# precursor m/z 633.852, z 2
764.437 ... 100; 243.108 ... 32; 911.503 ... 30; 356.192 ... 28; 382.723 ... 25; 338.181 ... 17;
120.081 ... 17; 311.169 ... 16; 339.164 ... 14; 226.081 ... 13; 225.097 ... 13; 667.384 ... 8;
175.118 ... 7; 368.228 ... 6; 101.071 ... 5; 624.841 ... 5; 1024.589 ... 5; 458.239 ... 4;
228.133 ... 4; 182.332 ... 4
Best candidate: QNIFPPLNPAR, probability 0.99
PTMs: none; Chemical formula: C58H91N17O15; Calculated mass: 1265.6881 Da; Intensity explained: 92%; Bonds covered: 5 of 10; Termini: one end was not made by the enzyme; Order not fixed by the main ion series: Q1-N2, P6-A10
Annotated peaks: 101.071 [a1] | 120.081 [immonium F] | 175.118 [y1] | 225.097 [b2-H2O] | 226.081 [b2-NH3] | 228.133 [NI internal] | 243.108 [b2] | 338.181 [b3-H2O] | 339.164 [b3-NH3] | 356.192 [b3] | 382.723 [y7++] | 624.841 [precursor-H2O++] | 667.384 [y6] | 764.437 [y7] | 911.503 [y8] | 1024.589 [y9]

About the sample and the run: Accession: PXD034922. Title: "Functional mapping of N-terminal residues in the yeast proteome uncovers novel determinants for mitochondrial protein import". The specimen is from Saccharomyces cerevisiae. Proteins were proteolysed with trypsin. Spectra were recorded on Q Exactive using HCD fragmentation.